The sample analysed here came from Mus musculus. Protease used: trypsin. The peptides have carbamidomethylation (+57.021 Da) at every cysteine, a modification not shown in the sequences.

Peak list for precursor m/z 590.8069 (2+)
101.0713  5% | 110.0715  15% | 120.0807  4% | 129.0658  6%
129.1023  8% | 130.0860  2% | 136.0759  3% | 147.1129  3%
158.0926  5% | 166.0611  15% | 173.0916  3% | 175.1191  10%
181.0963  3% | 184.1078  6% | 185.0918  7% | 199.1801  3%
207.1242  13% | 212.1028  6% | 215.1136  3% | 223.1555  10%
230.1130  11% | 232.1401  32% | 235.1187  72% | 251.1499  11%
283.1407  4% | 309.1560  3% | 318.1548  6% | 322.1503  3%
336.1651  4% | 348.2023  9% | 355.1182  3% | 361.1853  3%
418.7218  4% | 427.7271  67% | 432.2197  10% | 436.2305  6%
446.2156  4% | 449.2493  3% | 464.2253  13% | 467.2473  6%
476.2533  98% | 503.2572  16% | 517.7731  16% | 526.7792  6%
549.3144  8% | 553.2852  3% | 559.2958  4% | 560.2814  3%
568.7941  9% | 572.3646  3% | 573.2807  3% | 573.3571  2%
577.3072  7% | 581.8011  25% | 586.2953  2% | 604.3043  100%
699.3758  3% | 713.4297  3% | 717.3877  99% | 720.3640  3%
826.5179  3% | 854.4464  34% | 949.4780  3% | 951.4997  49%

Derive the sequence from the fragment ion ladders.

For precursor m/z 590.8069 and charge 2+: neutral mass 1179.599 Da.

y series, read from the C-terminus, beginning at water plus a proton (19.018):
y1 175.1191: +156.1013 = R
y2 232.1401: +57.0210 = G
y3 361.1853: +129.0452 = E
y4 432.2197: +71.0344 = A
y5 503.2572: +71.0375 = A
y6 604.3043: +101.0471 = T
y7 717.3877: +113.0834 = L/I
y8 854.4464: +137.0587 = H
y9 951.4997: +97.0533 = P
Step from the final y ion to the whole peptide (MH+): 229.11 = a gap consistent with Q + T

Start at 1.007 (a proton) and follow the b series from the N-terminus:
b? 129.0658: +128.0585 = a gap consistent with Q, or A + G
b? 230.1130: +101.0472 = T
b? 464.2253: +234.1123 = a gap consistent with A + Y, or F + S, or H + P
b? 577.3072: +113.0819 = L/I
b? 949.4780: +372.1708 = maybe W + W
MH+ less water exceeds the last b ion by 213.12, corresponding to a gap consistent with G + R, or N + V

The steps fix [128.0585 Da]TPHLTAAEGR, where a mass stands for residues that they leave open. Each L may be isoleucine.

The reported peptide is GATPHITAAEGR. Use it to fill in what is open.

- GA: calculated 128.059, observed 128.0585
Its calculated mass is 1179.600 Da, and the precursor gives 1179.599.

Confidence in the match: very high
Peak identities:
175.1191 y1+
232.1401 y2+
361.1853 y3+
432.2197 y4+
503.2572 y5+
604.3043 y6+
717.3877 y7+
854.4464 y8+
427.7271 y8++
951.4997 y9+
476.2533 y9++
526.7792 y10++
129.0658 b2+
230.1130 b3+
464.2253 b5+
577.3072 b6+
949.4780 b10+
158.0926 y1-NH3+
215.1136 y2-NH3+
586.2953 y6-H2O+
699.3758 y7-H2O+
418.7218 y8-H2O++
467.2473 y9-H2O++
517.7731 y10-H2O++
553.2852 y11-H2O++
212.1028 b3-H2O+
309.1560 b4-H2O+
446.2156 b5-H2O+
559.2958 b6-H2O+
101.0713 a2+
436.2305 a5+
549.3144 a6+
581.8011 prec-H2O++
173.0916 internal AT
207.1242 internal PH-CO
223.1555 internal HI-CO
235.1187 internal PH
251.1499 internal HI
318.1548 internal TPH-H2O
336.1651 internal TPH
348.2023 internal PHI
449.2493 internal TPHI
110.0715 imm(H)